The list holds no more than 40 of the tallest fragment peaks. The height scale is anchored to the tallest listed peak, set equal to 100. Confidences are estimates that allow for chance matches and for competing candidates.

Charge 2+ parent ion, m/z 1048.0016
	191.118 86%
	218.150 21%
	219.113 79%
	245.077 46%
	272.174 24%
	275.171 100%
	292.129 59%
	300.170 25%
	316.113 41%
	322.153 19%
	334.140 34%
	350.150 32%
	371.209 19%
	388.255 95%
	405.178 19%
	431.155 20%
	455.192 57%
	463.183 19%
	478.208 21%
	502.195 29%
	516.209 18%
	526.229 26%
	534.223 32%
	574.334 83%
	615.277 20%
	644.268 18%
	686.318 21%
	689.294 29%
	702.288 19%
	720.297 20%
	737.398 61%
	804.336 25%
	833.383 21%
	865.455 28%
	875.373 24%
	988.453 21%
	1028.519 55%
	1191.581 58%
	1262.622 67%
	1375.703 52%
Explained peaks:
mz,ion
218.150,y2
275.171,y3
388.255,y4
574.334,y5
737.398,y6
865.455,y7
1028.519,y8
1191.581,y9
1262.622,y10
1375.703,y11
219.113,b2
405.178,b4
534.223,b5
720.297,b6
833.383,b7
516.209,b5-H2O
702.288,b6-H2O
191.118,a2
245.077,int DE
272.174,int WL-CO
292.129,int YQ
300.170,int WL
316.113,int ADE
322.153,int YW-CO
334.140,int FAD
350.150,int YW
371.209,int WLA
431.155,int DEW
455.192,int YYQ
463.183,int FADE
478.208,int QYW
502.195,int ADEW
526.229,int AYYQ
Interpretation: AFADEWLAYYQYWIGAK
Estimated probability: 99%
Elemental formula: C104H135N21O26 | Monoisotopic mass: 2093.9887 Da | Backbone bonds with an ion: 13 of 16 | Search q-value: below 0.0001 | Species: Chlorobaculum tepidum

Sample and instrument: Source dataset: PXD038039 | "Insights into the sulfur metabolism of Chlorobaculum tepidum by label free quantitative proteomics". The sample was sourced from Chlorobaculum tepidum TLS. The protein sample was treated with trypsin for digestion. These are HCD spectra.